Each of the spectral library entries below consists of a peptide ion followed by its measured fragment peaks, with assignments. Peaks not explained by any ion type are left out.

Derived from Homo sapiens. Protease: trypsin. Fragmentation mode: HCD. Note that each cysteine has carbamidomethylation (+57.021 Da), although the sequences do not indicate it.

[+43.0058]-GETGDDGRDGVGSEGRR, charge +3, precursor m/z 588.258
129.112	0.057 [R immonium]
175.119	1.000 [y1]
194.624	0.335 [y3++]
202.082	0.053 [a2]
230.076	0.295 [b2]
313.113	0.120 [b3-H2O]
331.172	0.092 [y6++]
370.136	0.140 [b4-H2O]
388.144	0.061 [b4]
409.218	0.638 [y8++]
466.730	0.107 [y9++]
478.225	0.108 [y14+++]
511.904	0.439 [y15+++]
554.921	0.171 [y16+++]
564.285	0.052 [y11-H2O++]
564.781	0.258 [y11-NH3++]
573.292	0.181 [y11++]
582.587	0.497 [parent-NH3+++]
582.920	0.644 [parent-NH3+++ 13C]
621.799	0.097 [y12-H2O++]
622.296	0.129 [y12-NH3++]
644.316	0.164 [y6-NH3]
661.337	0.055 [y6]
688.315	0.051 [y13++]
707.828	0.134 [y14-H2O++]
708.318	0.301 [y14-NH3++]
716.830	0.055 [y14++]
758.349	0.132 [y15-H2O++]
758.843	0.178 [y15-NH3++]
759.342	0.212 [y15-NH3++ 13C]
767.357	0.052 [y15++]
800.402	0.055 [y8-NH3]
932.449	0.107 [y9]
Estimated probability: 90%

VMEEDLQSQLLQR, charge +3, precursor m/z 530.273
101.071	0.399 [Q immonium]
102.055	0.485 [E immonium]
104.053	0.309 [M immonium]
129.113	0.084 [R immonium]
175.119	0.987 [y1]
203.122	0.729 [a2]
231.117	0.187 [b2]
303.177	0.548 [y2]
329.181	0.142 [int. LQS]
356.109	0.158 [int. EED-H2O]
374.118	0.109 [int. EED]
416.263	1.000 [y3]
505.157	0.160 [int. MEED]
604.230	0.421 [b5]
657.401	0.410 [y5]
727.408	0.112 [y6-NH3]
744.432	0.800 [y6]
854.467	0.104 [y7-H2O]
855.475	0.139 [y7-NH3]
872.493	0.180 [y7]
Estimated probability: 99%

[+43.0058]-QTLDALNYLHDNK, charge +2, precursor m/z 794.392
110.072	0.446 [H immonium]
129.103	0.825 [y1-H2O]
130.086	0.163 [y1-NH3]
136.075	0.174 [Y immonium]
144.077	0.483 [a1]
147.112	0.255 [y1]
172.072	1.000 [b1]
185.128	0.066 [int. AL]
187.144	0.168 [int. TL-CO]
201.123	0.078 [int. LD-CO]
215.138	0.054 [int. TL]
228.134	0.056 [int. LN]
229.117	0.057 [int. LD]
251.150	0.083 [int. LH]
253.093	0.290 [int. HD]
255.109	0.665 [b2-H2O]
256.091	0.420 [b2-NH3]
261.156	0.426 [y2]
273.119	0.749 [b2]
299.172	0.085 [int. ALN]
300.157	0.059 [int. LDA]
330.167	0.049 [int. TLD]
366.179	0.062 [int. LHD]
367.139	0.063 [int. HDN]
368.193	0.182 [b3-H2O]
369.178	0.248 [b3-NH3]
376.182	0.341 [y3]
391.200	0.072 [int. LNY]
483.223	0.159 [b4-H2O]
484.203	0.263 [b4-NH3]
495.233	0.200 [y4-H2O]
496.218	0.079 [y4-NH3]
501.236	0.074 [b4]
513.242	0.936 [y4]
528.259	0.053 [int. NYLH]
554.255	0.054 [b5-H2O]
555.243	0.057 [b5-NH3]
572.268	0.073 [b5]
626.331	0.334 [y5]
789.391	0.248 [y6]
886.405	0.070 [y7-NH3]
903.430	0.345 [y7]
1016.513	0.199 [y8]
1070.528	0.052 [y9-NH3]
1087.551	0.251 [y9]
1185.557	0.056 [y10-NH3]
1202.577	0.362 [y10]
1416.723	0.084 [y12]
Estimated probability: 99%

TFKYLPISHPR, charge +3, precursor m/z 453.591
101.108	0.022 [K immonium]
110.072	0.251 [H immonium]
112.087	0.019 [R-NH3 immonium]
120.081	0.356 [F immonium]
136.076	0.245 [Y immonium]
158.092	0.022 [y1-NH3]
173.129	0.135 [int. IS-CO]
175.119	0.186 [y1]
183.149	0.131 [int. LP-CO]
197.103	0.033 [int. SH-CO]
201.123	0.065 [int. IS]
205.119	0.083 [y3++]
211.144	0.064 [int. LP]
221.128	0.791 [a2]
225.098	0.023 [int. SH]
249.123	0.110 [b2]
249.160	0.170 [int. YL-CO]
255.145	0.076 [y2-NH3]
272.172	0.409 [y2]
276.170	0.035 [int. FK]
277.155	0.104 [int. YL]
292.166	0.030 [int. KY]
305.173	0.020 [y5++]
344.698	0.063 [y6-H2O++]
353.704	0.473 [y6++]
366.706	0.019 [b6-H2O++]
370.885	0.023 [y9+++]
375.713	0.116 [b6++]
405.249	0.129 [int. KYL]
409.231	0.167 [y3]
410.246	0.061 [y7++]
419.908	0.102 [y10+++]
478.252	0.030 [y4-H2O]
496.263	1.000 [y4]
522.270	0.033 [b4-H2O]
540.282	0.136 [b4]
555.825	0.155 [y9++]
609.347	0.231 [y5]
653.367	0.233 [b5]
706.400	0.676 [y6]
750.419	0.027 [b6]
819.479	0.102 [y7]
982.545	0.068 [y8]
Estimated probability: 99%

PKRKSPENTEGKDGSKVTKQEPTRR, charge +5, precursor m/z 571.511
175.119	0.089 [y1]
186.124	0.036 [int. GK]
226.155	0.033 [b2]
265.164	0.193 [y4++]
347.722	0.024 [b6++]
372.215	0.059 [y9+++]
393.714	0.028 [y6++]
403.237	0.024 [b7-H2O++]
412.243	0.194 [b7++]
414.914	0.031 [y10+++]
457.762	0.036 [y7++]
460.751	0.035 [b8-NH3++]
462.932	0.630 [y12+++]
469.265	0.088 [b8++]
489.920	0.028 [b13+++]
490.259	0.031 [b13+++ 13C]
501.274	0.090 [y13+++]
508.286	0.212 [y8++]
510.352	0.030 [b4]
519.788	0.060 [b9++]
529.320	0.040 [y4]
557.821	0.236 [y9++]
562.980	0.132 [y15+++]
563.314	0.151 [y15+++ 13C]
567.910	0.586 [parent-H2O^5]
568.109	0.983 [parent-NH3^5]
568.310	1.000 [parent-NH3^5 13C]
568.510	0.590 [parent-NH3^5 13C2]
568.710	0.261 [parent-NH3^5 13C3]
575.305	0.039 [b10-H2O++]
575.799	0.024 [b10-NH3++]
580.638	0.116 [b16+++]
584.309	0.107 [b10++]
597.383	0.049 [b5]
605.993	0.090 [y16+++]
612.822	0.026 [b11++]
613.321	0.031 [b11++ 13C]
613.663	0.072 [b17+++]
621.870	0.065 [y10++]
639.676	0.119 [y17+++]
665.381	0.027 [y11++]
676.867	0.062 [b12++]
677.690	0.133 [y18+++]
693.894	0.065 [y12++]
714.137	0.024 [parent++++]
720.702	0.035 [y19+++]
725.376	0.072 [b13-H2O++]
734.381	0.274 [b13++]
751.408	0.068 [y13++]
753.056	0.028 [y20+++]
775.743	0.067 [b21+++]
843.967	0.029 [y15++]
Estimated probability: 99%